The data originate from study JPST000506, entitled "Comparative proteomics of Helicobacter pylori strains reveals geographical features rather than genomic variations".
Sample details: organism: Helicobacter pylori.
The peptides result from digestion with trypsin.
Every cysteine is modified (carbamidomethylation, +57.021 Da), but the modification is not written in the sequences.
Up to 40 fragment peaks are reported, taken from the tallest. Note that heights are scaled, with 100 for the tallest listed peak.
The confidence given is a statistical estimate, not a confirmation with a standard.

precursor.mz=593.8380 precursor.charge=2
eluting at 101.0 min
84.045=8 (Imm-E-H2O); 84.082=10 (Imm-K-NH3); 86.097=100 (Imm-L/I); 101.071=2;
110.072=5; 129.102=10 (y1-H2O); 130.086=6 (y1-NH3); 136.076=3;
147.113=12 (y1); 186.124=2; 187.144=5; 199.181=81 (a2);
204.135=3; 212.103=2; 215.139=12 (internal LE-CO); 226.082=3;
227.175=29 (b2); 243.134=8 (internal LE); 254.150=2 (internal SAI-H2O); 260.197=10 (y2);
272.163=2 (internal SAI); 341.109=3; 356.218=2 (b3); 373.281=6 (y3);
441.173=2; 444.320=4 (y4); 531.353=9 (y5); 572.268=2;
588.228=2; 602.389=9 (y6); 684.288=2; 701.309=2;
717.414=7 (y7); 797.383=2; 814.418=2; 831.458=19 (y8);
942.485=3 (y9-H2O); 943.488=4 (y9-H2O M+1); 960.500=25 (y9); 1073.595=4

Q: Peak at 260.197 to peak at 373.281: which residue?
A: The difference is 113.084, which corresponds to leucine or isoleucine (L/I), residue mass 113.084.

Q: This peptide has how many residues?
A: Residue count: 11.

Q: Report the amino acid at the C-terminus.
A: That is lysine (K).

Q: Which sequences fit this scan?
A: ILENDASAIIK, 99%